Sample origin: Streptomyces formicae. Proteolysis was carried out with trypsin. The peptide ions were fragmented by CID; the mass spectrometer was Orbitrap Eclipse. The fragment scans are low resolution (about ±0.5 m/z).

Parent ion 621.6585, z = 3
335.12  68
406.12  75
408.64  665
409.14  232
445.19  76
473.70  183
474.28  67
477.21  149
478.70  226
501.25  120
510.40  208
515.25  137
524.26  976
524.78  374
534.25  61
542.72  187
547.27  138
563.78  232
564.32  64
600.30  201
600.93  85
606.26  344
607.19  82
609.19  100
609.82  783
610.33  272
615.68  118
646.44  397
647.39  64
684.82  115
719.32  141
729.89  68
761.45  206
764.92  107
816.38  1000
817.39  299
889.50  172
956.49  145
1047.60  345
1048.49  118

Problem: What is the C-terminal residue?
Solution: It is arginine (R).

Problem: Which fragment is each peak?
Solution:
- 335.12: y2
- 406.12: y3
- 477.21: y4
- 606.26: y5
- 719.32: y6
- 816.38: y7
- 408.64: y7++
- 609.19: y11++
- 547.27: b2
- 646.44: b3
- 761.45: b4
- 889.50: b5
- 445.19: b5++
- 1047.60: b7
- 524.26: b7++
- 729.89: b11++
- 764.92: b12++
- 956.49: y9-H2O
- 478.70: y9-H2O++
- 542.72: y10-H2O++
- 600.30: y11-H2O++
- 515.25: b7-H2O++
- 563.78: b8-H2O++
- 615.68: p-H2O+++
- 607.19: y5 isotope
- 647.39: b3 isotope
- 817.39: y7 isotope
- 1048.49: b7 isotope

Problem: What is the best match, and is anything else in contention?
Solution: [+304.2071]-ELVDQGTPIEAAC[+57.0215]R, near certain, 99%

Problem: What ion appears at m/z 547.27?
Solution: Peak at m/z 547.27, assigned b2: the first 2 residues (EL), charge 1+.